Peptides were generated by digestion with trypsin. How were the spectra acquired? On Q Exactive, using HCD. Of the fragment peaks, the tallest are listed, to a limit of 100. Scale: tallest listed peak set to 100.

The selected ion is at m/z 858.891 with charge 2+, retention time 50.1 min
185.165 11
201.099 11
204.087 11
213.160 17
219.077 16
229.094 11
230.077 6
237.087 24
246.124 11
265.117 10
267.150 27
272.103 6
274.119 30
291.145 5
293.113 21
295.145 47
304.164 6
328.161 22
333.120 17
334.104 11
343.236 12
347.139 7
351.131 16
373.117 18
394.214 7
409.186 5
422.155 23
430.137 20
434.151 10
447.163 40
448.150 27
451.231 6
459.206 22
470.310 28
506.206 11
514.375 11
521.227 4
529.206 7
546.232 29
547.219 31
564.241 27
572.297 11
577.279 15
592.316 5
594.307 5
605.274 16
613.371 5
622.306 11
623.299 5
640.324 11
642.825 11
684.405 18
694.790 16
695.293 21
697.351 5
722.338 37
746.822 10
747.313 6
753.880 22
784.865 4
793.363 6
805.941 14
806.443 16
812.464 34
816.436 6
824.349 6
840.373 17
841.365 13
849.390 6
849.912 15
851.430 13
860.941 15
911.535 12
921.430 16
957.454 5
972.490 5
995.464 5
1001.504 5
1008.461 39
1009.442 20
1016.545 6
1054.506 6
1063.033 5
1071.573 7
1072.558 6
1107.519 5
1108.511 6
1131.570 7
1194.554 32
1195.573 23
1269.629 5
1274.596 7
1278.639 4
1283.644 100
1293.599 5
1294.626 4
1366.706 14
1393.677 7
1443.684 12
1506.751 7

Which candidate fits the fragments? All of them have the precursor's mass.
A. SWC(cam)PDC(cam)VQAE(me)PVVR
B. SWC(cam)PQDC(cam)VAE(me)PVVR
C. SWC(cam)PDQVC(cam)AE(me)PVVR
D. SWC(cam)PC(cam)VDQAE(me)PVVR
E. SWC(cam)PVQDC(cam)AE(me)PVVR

Which one? A, SWC(cam)PDC(cam)VQAE(me)PVVR.

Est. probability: 90%
Labelled peaks: 470.310 [y4], 613.371 [y5], 684.405 [y6], 812.464 [y7], 911.535 [y8], 1071.573 [y9], 1283.644 [y11], 1443.684 [y12], 722.338 [y12²⁺], 274.119 [b2], 434.151 [b3], 246.124 [a2], 373.117 [int. C(cam)PD], 459.206 [int. C(cam)VQA]